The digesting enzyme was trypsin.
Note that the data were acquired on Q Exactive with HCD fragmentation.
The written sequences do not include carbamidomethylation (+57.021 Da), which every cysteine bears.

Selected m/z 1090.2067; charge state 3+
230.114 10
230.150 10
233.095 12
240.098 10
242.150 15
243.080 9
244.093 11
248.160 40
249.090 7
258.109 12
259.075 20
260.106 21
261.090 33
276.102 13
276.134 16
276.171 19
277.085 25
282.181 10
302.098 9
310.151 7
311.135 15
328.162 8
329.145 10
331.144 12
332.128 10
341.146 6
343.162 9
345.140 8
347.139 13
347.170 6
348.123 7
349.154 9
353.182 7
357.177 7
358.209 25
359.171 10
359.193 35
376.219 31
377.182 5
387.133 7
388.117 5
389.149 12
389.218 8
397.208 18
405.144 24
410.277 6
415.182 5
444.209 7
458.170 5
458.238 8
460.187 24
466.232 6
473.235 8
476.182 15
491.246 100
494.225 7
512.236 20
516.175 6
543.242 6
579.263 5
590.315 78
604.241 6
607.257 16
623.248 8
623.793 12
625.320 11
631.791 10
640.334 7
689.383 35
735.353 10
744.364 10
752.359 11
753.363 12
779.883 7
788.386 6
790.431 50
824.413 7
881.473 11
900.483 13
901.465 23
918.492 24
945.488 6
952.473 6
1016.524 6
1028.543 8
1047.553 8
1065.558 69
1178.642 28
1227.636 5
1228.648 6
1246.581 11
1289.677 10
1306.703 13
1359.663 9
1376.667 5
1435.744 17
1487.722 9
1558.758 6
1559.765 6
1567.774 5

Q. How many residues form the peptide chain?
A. A total of 28 residues.

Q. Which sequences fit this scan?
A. MEAQFKPLADDLQAQM[Oxidation]EQLFQTVVDQTK
Confidence: secure

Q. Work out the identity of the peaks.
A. int. QT = 230.114 | y2-H2O+ = 230.150 | a2+ = 233.095 | int. EQ-H2O = 240.098 | int. LQ = 242.150 | b2-H2O+ = 243.080 | int. DQ = 244.093 | y2+ = 248.160 | int. M[Oxidation]E-CO = 249.090 | int. EQ = 258.109 | int. M[Oxidation]E-H2O = 259.075 | b2+ = 261.090 | int. QM[Oxidation] = 276.102 | int. QF = 276.134 | int. FK = 276.171 | int. M[Oxidation]E = 277.085 | int. PLA = 282.181 | int. ADD = 302.098 | int. EAQ-H2O = 311.135 | int. QAQ = 328.162 | int. EAQ = 329.145 | b3+ = 332.128 | int. VDQ = 343.162 | int. DQT = 345.140 | int. AQM[Oxidation] = 347.139 | int. AQF = 347.170 | int. DLQ = 357.177 | y3-H2O+ = 358.209 | b6-H2O++ = 359.171 | y3-NH3+ = 359.193 | y3+ = 376.219 | int. FQT = 377.182 | int. QM[Oxidation]E-H2O = 387.133 | int. QLF = 389.218 | int. PLAD = 397.208 | int. QM[Oxidation]E = 405.144 | int. KPLA = 410.277 | int. LADD = 415.182 | int. VDQT = 444.209 | b4+ = 460.187 | y4-H2O+ = 473.235 | int. AQM[Oxidation]E = 476.182 | y4+ = 491.246 | int. PLADD = 512.236 | a5+ = 579.263 | y5+ = 590.315 | b5+ = 607.257 | b11++ = 623.793 | int. PLADDL = 625.320 | y6+ = 689.383 | b6+ = 735.353 | b13++ = 744.364 | b14++ = 779.883 | y7+ = 790.431 | y8-H2O+ = 900.483 | y8-NH3+ = 901.465 | y8+ = 918.492 | b8+ = 945.488 | b9+ = 1016.524 | y9-H2O+ = 1047.553 | y9+ = 1065.558 | y10+ = 1178.642 | b11+ = 1246.581 | y11-NH3+ = 1289.677 | y11+ = 1306.703 | b12+ = 1359.663 | y12+ = 1435.744 | b13+ = 1487.722 | b14+ = 1558.758 | b14+ iso1 = 1559.765

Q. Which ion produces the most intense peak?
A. m/z: 491.246 | Ion: y4+ | Description: the last 4 residues (DQTK), charge 1+